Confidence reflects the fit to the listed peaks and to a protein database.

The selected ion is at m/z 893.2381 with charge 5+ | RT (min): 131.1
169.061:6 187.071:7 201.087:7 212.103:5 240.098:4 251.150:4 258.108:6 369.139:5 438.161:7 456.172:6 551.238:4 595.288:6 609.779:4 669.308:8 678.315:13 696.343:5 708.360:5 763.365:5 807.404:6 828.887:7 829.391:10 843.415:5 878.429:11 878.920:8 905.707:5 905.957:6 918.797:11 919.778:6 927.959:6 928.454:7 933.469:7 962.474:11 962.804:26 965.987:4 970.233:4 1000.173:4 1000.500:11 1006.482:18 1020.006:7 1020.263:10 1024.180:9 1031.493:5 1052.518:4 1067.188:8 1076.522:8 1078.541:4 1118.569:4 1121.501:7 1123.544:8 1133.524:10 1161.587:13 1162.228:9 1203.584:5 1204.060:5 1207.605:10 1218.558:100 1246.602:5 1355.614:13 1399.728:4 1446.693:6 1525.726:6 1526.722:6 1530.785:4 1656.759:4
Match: EGAESLEQHLGLEALMSSGRVDNLAVVMGLHPDYFTSFWR
Assignment confidence: fairly high, 90%
Mass error: +0.4 ppm; Intensity explained: 71%; Backbone bonds with an ion: 18 of 39; Protein match: Sestrin-2 (SESN2, P58004); Species: Homo sapiens; Precursor neutral mass: 4461.154 Da; Order not fixed by the main ion series: E1-G2, E4-L10, G11-A14, S17-N23, L24-A25, G29-L30, S37-R40
Interpreted peaks:
595.29: y4
696.34: y5
843.42: y6
1006.48: y7
1121.50: y8
1218.56: y9
609.78: y9 2+
1355.61: y10
678.32: y10 2+
1525.73: y12
763.37: y12 2+
1656.76: y13
828.89: y13 2+
878.43: y14 2+
927.96: y15 2+
1020.01: y17 2+
918.80: y24 3+
962.47: y25 3+
1000.17: y26 3+
1123.54: y30 3+
187.07: b2
258.11: b3
669.31: y10-H2O 2+
1526.72: y27-NH3 2+
169.06: b2-H2O
240.10: b3-H2O
369.14: b4-H2O
456.17: b5-H2O
1133.52: b11-H2O
1246.60: b12-H2O
1446.69: b14-H2O
1203.58: b23-H2O 2+
1204.06: b23-NH3 2+
201.09: int. AE
251.15: int. HL
829.39: y13 2+ isotope
928.45: y15 2+ isotope
962.80: y25 3+ isotope
1000.50: y26 3+ isotope

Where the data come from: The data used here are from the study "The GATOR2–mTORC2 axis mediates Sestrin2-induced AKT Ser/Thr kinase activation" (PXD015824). Source organism: Homo sapiens. Recorded for this sample: strain: HepG2; material: cell lysate; extract: anti-Flag pull-down; time: 24 h after adenovirus. Protein cleavage by trypsin. Measured on Orbitrap Fusion (HCD).